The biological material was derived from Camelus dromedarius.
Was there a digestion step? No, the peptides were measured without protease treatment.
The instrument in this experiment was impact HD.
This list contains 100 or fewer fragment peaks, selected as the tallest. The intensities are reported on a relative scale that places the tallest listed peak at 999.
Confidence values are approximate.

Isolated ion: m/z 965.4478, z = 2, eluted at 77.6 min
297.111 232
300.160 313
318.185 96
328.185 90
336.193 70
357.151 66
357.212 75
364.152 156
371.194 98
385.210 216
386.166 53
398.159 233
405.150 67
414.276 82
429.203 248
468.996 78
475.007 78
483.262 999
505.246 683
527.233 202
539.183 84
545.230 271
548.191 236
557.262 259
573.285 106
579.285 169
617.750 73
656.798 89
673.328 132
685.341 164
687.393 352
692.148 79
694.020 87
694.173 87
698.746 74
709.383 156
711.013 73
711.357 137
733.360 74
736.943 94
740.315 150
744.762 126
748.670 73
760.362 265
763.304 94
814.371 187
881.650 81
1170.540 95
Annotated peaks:
297.111,y2
398.159,y3
545.230,y4
673.328,y5
760.362,y6
300.160,b3
429.203,b4
557.262,b5
814.371,b7
1170.540,b10
364.152,int FTD
371.194,int LEQ
Peptide: DALEQQEENISKFTDY
Estimated probability: 0.99
Modified residues: none
Chemical formula: C83H124N20O33
Calculated mass: 1928.8640 Da
Bonds covered: 9 of 15
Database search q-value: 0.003
From protein: PRA1 family protein (Cadr_000020569, A0A5N4CYR8)
Residues whose order the peaks leave open: D1-L3, Q6-E7, E8-I10, D15-Y16